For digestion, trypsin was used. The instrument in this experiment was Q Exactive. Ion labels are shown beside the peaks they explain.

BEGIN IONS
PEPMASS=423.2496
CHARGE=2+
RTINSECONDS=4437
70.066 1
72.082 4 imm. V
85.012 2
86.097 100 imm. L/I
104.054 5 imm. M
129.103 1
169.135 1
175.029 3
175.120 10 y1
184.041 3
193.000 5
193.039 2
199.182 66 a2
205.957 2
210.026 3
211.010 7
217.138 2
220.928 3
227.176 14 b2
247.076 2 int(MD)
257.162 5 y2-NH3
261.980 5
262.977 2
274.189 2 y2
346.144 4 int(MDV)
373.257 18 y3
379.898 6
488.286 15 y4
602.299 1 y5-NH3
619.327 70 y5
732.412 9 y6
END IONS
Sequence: LIMDVVR (high, 99%)
Mods: none; Elemental formula: C37H68N10O10S; Precursor mass error: +0.7 ppm; Matched intensity: 87%; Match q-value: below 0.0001; Precursor neutral mass: 844.485 Da